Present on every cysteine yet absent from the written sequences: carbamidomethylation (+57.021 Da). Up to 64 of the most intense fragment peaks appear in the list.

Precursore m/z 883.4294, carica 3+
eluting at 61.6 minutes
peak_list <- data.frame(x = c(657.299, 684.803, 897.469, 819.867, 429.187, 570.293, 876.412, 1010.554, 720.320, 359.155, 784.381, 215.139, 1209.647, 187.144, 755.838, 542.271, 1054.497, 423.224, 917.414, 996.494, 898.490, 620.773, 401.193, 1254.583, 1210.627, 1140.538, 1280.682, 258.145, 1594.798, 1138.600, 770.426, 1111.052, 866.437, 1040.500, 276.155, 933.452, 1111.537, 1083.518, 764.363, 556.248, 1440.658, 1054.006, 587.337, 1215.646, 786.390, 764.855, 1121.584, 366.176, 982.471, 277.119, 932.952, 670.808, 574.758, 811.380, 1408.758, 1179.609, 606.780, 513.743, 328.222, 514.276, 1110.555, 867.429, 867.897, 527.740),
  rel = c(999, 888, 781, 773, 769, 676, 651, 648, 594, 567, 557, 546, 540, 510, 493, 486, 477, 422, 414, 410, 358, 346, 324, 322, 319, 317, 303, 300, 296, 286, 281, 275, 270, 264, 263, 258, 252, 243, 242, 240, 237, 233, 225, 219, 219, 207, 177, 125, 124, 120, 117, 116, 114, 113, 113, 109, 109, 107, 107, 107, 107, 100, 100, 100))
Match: SGFHIDPYHGEQAAQLLVDFFEK
Match confidence: very high
Theoretical neutral mass: 2647.2707 Da
Error: -1.6 ppm
Bond coverage: 17 of 22
Precursor neutral mass: 2647.266 Da
Stretches of unproven order: S1-F3, P7-Y8, V18-D19, E22-K23
Peak labels:
258.145 → y2-H2O+
276.155 → y2+
277.119 → int. FE
366.176 → int. HID
401.193 → a4+
423.224 → y3+
429.187 → b4+
514.276 → a5+
527.740 → b9++
542.271 → b5+
556.248 → b10++
570.293 → y4+
620.773 → b11++
657.299 → b6+
684.803 → b12++
720.320 → b13++
755.838 → b14++
784.381 → y6+
786.390 → y20+++
819.867 → b15++
866.437 → y15++
867.897 → b16-NH3++
876.412 → b16++
897.469 → y7+
917.414 → b8+
932.952 → b17++
933.452 → b17++ iso1
996.494 → y17++
1010.554 → y8+
1054.006 → y18++
1110.555 → y19++
1111.052 → y19++ iso1
1121.584 → y9-NH3+
1138.600 → y9+
1209.647 → y10+
1280.682 → y11+
1408.758 → y12+
1594.798 → y14+

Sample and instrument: The protein sample was treated with trypsin for digestion. The spectra were recorded on Q Exactive HF.